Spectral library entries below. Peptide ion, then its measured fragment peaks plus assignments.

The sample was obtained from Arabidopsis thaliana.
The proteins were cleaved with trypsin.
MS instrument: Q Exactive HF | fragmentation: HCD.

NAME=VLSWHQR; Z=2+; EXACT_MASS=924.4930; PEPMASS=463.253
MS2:
101.071 ... 4.3 = Imm-Q
102.055 ... 12.1
110.072 ... 54.2 = Imm-H
112.087 ... 4.8 = Imm-R-17
115.087 ... 5.7
120.081 ... 13.9
129.103 ... 13.7
130.087 ... 5.8
133.043 ... 4.6
136.076 ... 27.6
140.071 ... 13.2
147.113 ... 10.7
155.081 ... 6.7
156.077 ... 11.6
158.094 ... 4.8 = y1-17
159.092 ... 12.4 = Imm-W
162.103 ... 4.4
167.055 ... 11.5
168.056 ... 3.6
169.134 ... 3.8
173.092 ... 15.7
173.128 ... 8.0
175.119 ... 43.7 = y1
179.049 ... 7.8
183.114 ... 5.6
185.091 ... 7.7
185.165 ... 68.9 = a2
195.076 ... 5.8
198.160 ... 4.0
201.087 ... 5.7
201.122 ... 6.9
203.102 ... 6.1
212.103 ... 23.0
213.087 ... 8.2
213.160 ... 18.0 = b2
216.098 ... 4.3
220.622 ... 10.5
226.155 ... 3.6
234.146 ... 4.0
235.119 ... 12.1
238.118 ... 10.0
244.165 ... 13.9
246.124 ... 8.7
249.098 ... 4.0
253.129 ... 28.6
253.165 ... 3.9
255.144 ... 4.6
259.138 ... 6.1
266.115 ... 9.9
267.110 ... 5.6
272.172 ... 8.7
276.166 ... 12.9
279.181 ... 3.8
284.124 ... 11.6
286.150 ... 4.0 = y2-17
292.128 ... 3.7
300.192 ... 3.6 = b3
303.177 ... 17.4 = y2
305.148 ... 6.0 = y4-17^2
313.661 ... 9.3 = y4^2
323.209 ... 3.9
324.146 ... 3.8
325.185 ... 5.6
327.165 ... 6.0
341.218 ... 20.3
342.018 ... 5.9
348.166 ... 7.3
355.161 ... 5.4
357.177 ... 18.0 = y5^2
359.028 ... 29.9
360.029 ... 65.1
361.026 ... 30.1
362.168 ... 3.7
366.179 ... 3.6
378.139 ... 4.3
379.198 ... 7.0
389.250 ... 22.2
408.155 ... 3.5
411.176 ... 8.8 = internal SWH
413.719 ... 11.7 = y6^2
423.211 ... 9.1 = y3-17
430.089 ... 16.6
431.086 ... 7.7
434.246 ... 4.2
438.282 ... 4.4
440.236 ... 39.3 = y3
525.269 ... 5.8
552.314 ... 32.6
557.354 ... 11.6
585.350 ... 30.3
623.351 ... 22.5
626.314 ... 21.6 = y4
694.388 ... 20.3
696.313 ... 9.2
707.372 ... 5.3
713.347 ... 100.0 = y5
725.381 ... 5.8
809.395 ... 3.8
810.384 ... 5.5
826.431 ... 15.9 = y6
Chance of being right: 99%

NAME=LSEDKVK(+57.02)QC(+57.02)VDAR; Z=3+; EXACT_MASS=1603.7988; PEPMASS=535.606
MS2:
101.071 ... 2.7 = Imm-Q
102.056 ... 15.7 = Imm-E
104.053 ... 2.9
110.072 ... 11.8
112.087 ... 4.3 = Imm-R-17
117.066 ... 7.3
120.081 ... 4.0
125.108 ... 3.4
127.051 ... 10.7
129.103 ... 27.3
130.050 ... 2.4
130.086 ... 2.3
133.043 ... 2.1 = Imm-C(cam)
136.076 ... 6.7
141.102 ... 3.8
145.061 ... 8.9
147.113 ... 3.2
149.045 ... 9.3
155.119 ... 4.6
158.093 ... 4.6 = y1-17
159.092 ... 2.0
167.056 ... 21.5
169.097 ... 3.2
169.134 ... 2.7
171.077 ... 2.4
173.129 ... 19.9 = a2
175.119 ... 29.4 = y1
183.113 ... 3.9 = b2-18
186.124 ... 3.8
189.088 ... 7.6
197.130 ... 2.5
199.072 ... 3.8
201.124 ... 12.3 = b2
217.083 ... 9.9
223.063 ... 5.5
226.119 ... 8.8
228.099 ... 3.0
229.129 ... 3.2 = y2-17
231.113 ... 3.6
239.096 ... 7.6
244.129 ... 10.8
246.156 ... 99.4 = y2
256.093 ... 9.8
268.166 ... 2.6
274.104 ... 2.7
274.188 ... 4.4
281.051 ... 12.2
299.062 ... 100.0
312.157 ... 2.4 = b3-18
325.158 ... 4.3
332.110 ... 3.7 = internal SED
338.183 ... 12.5
344.977 ... 8.6
359.029 ... 12.2
361.183 ... 10.9 = y3
397.186 ... 2.7
406.190 ... 6.8
409.220 ... 23.2
415.037 ... 32.9
423.224 ... 3.5
437.228 ... 2.3
454.229 ... 3.3
460.198 ... 3.0
460.253 ... 4.3 = y4
462.900 ... 2.2
467.235 ... 6.5 = y7^2
472.237 ... 3.3 = internal EDKV
497.914 ... 6.7 = y12^3
503.106 ... 4.2
505.253 ... 2.2
512.258 ... 3.9
516.764 ... 5.1 = y8^2
541.265 ... 4.5
556.289 ... 36.4
559.274 ... 9.5
572.301 ... 2.5 = y9-17^2
580.814 ... 12.9 = y9^2
620.282 ... 16.7 = y5
629.812 ... 3.4 = y10-17^2
636.297 ... 2.4
638.328 ... 15.5 = y10^2
667.319 ... 3.8
672.351 ... 2.0 = b6
680.338 ... 3.1 = b11^2
685.332 ... 17.2
688.310 ... 4.2
693.842 ... 5.8 = y11-18^2
702.850 ... 11.5 = y11^2
723.856 ... 3.5
731.317 ... 3.9 = y6-17
737.361 ... 3.1 = y12-18^2
737.856 ... 3.9 = y12-17^2
746.367 ... 35.0 = y12^2
748.342 ... 20.0 = y6
787.381 ... 2.0
815.436 ... 2.3
915.474 ... 2.5
933.461 ... 20.9 = y7
1032.524 ... 9.6 = y8
1246.573 ... 4.5
Chance of being right: 90%

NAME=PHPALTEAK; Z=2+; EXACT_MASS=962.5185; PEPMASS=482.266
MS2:
101.071 ... 5.8
102.055 ... 9.2 = Imm-E
104.053 ... 6.7
110.072 ... 100.0 = Imm-H
112.087 ... 3.7
115.087 ... 4.1
116.071 ... 2.6
120.081 ... 17.8
129.066 ... 3.3
129.091 ... 3.1
129.102 ... 61.8 = y1-18
130.086 ... 9.5 = y1-17
136.076 ... 6.3
139.112 ... 3.0
140.082 ... 2.4
141.065 ... 3.9
141.103 ... 4.3
143.118 ... 5.0
147.077 ... 2.3
147.113 ... 17.1 = y1
155.082 ... 4.1
156.077 ... 2.8
157.061 ... 2.9
157.134 ... 7.7
158.093 ... 4.8
159.077 ... 5.4
162.102 ... 7.5
165.103 ... 4.6
166.061 ... 29.3
167.093 ... 2.3
169.060 ... 7.8
169.097 ... 8.9
175.119 ... 27.8
183.077 ... 2.7
186.124 ... 4.6
187.072 ... 2.9
196.072 ... 3.2
200.139 ... 3.0 = y2-18
201.088 ... 2.6
201.124 ... 3.1 = y2-17
202.081 ... 2.8
207.088 ... 3.7
207.124 ... 13.6 = a2
216.135 ... 2.9
218.150 ... 11.2 = y2
225.098 ... 3.3
226.118 ... 3.1
232.141 ... 4.4
235.119 ... 54.8 = b2
240.135 ... 8.0
247.130 ... 4.7
251.151 ... 2.3
255.144 ... 8.8
258.098 ... 4.0
268.129 ... 2.2
272.171 ... 33.2
275.126 ... 14.5
275.209 ... 4.2
282.182 ... 5.4 = internal PAL
283.141 ... 3.1
286.105 ... 3.3
329.184 ... 2.3 = y3-18
332.191 ... 2.5
347.193 ... 3.6 = y3
365.217 ... 2.7
371.240 ... 9.1
383.231 ... 2.6 = internal PALT
394.175 ... 7.0
396.097 ... 3.5
446.194 ... 3.0
447.232 ... 2.4
448.240 ... 7.4 = y4
459.264 ... 2.6
459.329 ... 5.9
474.214 ... 2.3
494.259 ... 2.7
506.200 ... 2.3
512.270 ... 5.0 = internal PALTE
541.345 ... 6.8
543.323 ... 5.8
546.294 ... 6.2
549.244 ... 2.5
565.284 ... 3.9
583.310 ... 4.1 = internal PALTEA
610.365 ... 2.6
616.758 ... 2.7
625.260 ... 3.6
628.379 ... 3.0
632.359 ... 2.4 = y6
636.311 ... 4.1
643.281 ... 2.3
667.393 ... 2.3
668.392 ... 2.9
679.387 ... 4.7
688.369 ... 4.2
715.407 ... 4.6
729.412 ... 36.5 = y7
733.342 ... 4.6
796.371 ... 3.4
834.387 ... 4.1
Chance of being right: 99%

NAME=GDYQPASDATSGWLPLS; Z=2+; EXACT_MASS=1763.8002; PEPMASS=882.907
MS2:
101.071 ... 6.0 = Imm-Q
110.072 ... 2.8
119.049 ... 1.6
130.066 ... 7.5
136.076 ... 63.8 = Imm-Y
159.092 ... 14.4 = Imm-W
169.098 ... 3.4
175.119 ... 2.5
181.097 ... 8.6
183.149 ... 93.0
201.123 ... 4.3 = y2-18
209.092 ... 1.4
211.144 ... 97.6
219.134 ... 15.7 = y2
227.176 ... 3.0
244.109 ... 2.2
251.103 ... 2.3
256.129 ... 3.9 = internal PAS
270.110 ... 1.5
279.098 ... 1.7
290.114 ... 5.0
292.129 ... 23.9
298.176 ... 15.7 = y3-18
308.123 ... 1.8 = a3
316.187 ... 100.0 = y3
318.109 ... 1.4 = b3-18
324.228 ... 3.6 = internal LPL
325.153 ... 1.4
331.140 ... 5.4 = internal SGW
335.135 ... 6.6
336.118 ... 11.4 = b3
341.145 ... 2.9
353.146 ... 11.8
357.142 ... 1.5
357.191 ... 2.2 = internal GWL
371.156 ... 15.2 = internal PASD
407.159 ... 1.6 = internal DYQ
424.182 ... 2.4
428.179 ... 2.1
429.271 ... 12.6 = y4
432.184 ... 2.5 = internal TSGW
436.184 ... 1.4 = a4
442.193 ... 6.6 = internal PASDA
444.227 ... 2.2 = internal SGWL
446.166 ... 5.1 = b4-18
464.177 ... 6.2 = b4
471.240 ... 1.4
475.226 ... 1.4
482.184 ... 1.9
525.231 ... 7.8
531.291 ... 1.7
543.240 ... 7.3 = internal PASDAT
545.274 ... 1.6
581.219 ... 1.8
590.250 ... 2.0
594.252 ... 2.1
595.284 ... 2.3
600.246 ... 1.4
612.257 ... 4.4
614.251 ... 2.4 = b6-18
616.302 ... 3.1
618.251 ... 3.2
630.272 ... 2.8
632.264 ... 2.5 = b6
642.320 ... 5.9
651.271 ... 2.3
654.267 ... 1.7
669.278 ... 4.9
671.298 ... 1.5
687.286 ... 5.5
704.324 ... 3.3
705.295 ... 3.7
719.299 ... 1.6 = b7
731.331 ... 2.7
800.356 ... 2.3
811.480 ... 1.5
818.364 ... 2.6
822.402 ... 1.7
827.369 ... 2.0
829.396 ... 2.8
837.346 ... 2.2
839.466 ... 2.6
840.457 ... 3.5
845.380 ... 9.1
855.361 ... 4.5
873.373 ... 8.4
905.369 ... 1.7 = b9
940.445 ... 1.8
958.458 ... 3.1
968.448 ... 4.5
986.457 ... 9.4
1006.416 ... 1.6 = b10
1070.584 ... 4.7
1083.509 ... 1.4
1132.436 ... 1.6 = b12-18
1150.459 ... 2.3 = b12
1196.599 ... 1.5
1318.532 ... 1.4 = b13-18
1336.528 ... 1.8 = b13
1449.610 ... 1.6 = b14
Chance of being right: 99%

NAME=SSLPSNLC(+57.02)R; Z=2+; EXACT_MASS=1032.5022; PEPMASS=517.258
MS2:
100.186 ... 1.2
101.072 ... 2.9
102.055 ... 2.0
104.053 ... 4.3
110.071 ... 6.1
111.818 ... 1.4
112.087 ... 1.9 = Imm-R-17
115.051 ... 2.6
115.086 ... 1.3
116.070 ... 1.5
120.081 ... 2.1
129.066 ... 2.8
129.103 ... 2.4
135.681 ... 1.4
147.076 ... 4.0 = a2
157.061 ... 5.3 = b2-18
157.097 ... 4.5 = internal PS-28
158.092 ... 3.6 = y1-17
167.081 ... 1.4 = internal PS-18
171.112 ... 1.6
175.071 ... 9.7 = b2
175.119 ... 14.1 = y1
183.150 ... 1.3
184.107 ... 1.2
185.092 ... 4.4 = internal PS
201.123 ... 3.3 = internal SL
212.104 ... 1.3
215.111 ... 1.4
232.140 ... 4.8
239.600 ... 1.3
242.150 ... 3.6
270.144 ... 14.1 = b3-18
281.088 ... 4.5
281.121 ... 2.6
285.108 ... 1.6
299.097 ... 3.8
299.134 ... 5.0 = internal PSN
301.148 ... 1.5
318.121 ... 3.6 = y2-17
326.697 ... 1.3
335.148 ... 3.3 = y2
346.153 ... 1.6
363.180 ... 4.9
365.171 ... 1.7 = y6-17^2
373.684 ... 35.0 = y6^2
384.224 ... 1.6
412.219 ... 2.6 = internal LPSN
430.137 ... 3.1
430.225 ... 2.0 = y7^2
448.231 ... 3.5 = y3
474.208 ... 2.5
483.167 ... 2.1
491.235 ... 3.5
501.172 ... 2.4
545.251 ... 2.3 = y4-17
552.183 ... 3.5
562.276 ... 11.9 = y4
570.196 ... 5.8
588.206 ... 2.2
602.271 ... 1.9
631.287 ... 1.5
649.307 ... 32.5 = y5
651.307 ... 2.2
655.348 ... 1.7
659.287 ... 3.1
676.317 ... 2.1
728.351 ... 3.6 = y6-18
729.340 ... 6.6 = y6-17
730.333 ... 2.9
733.339 ... 6.3
746.360 ... 100.0 = y6
834.377 ... 2.2
859.441 ... 3.6 = y7
917.427 ... 1.4
Chance of being right: 99%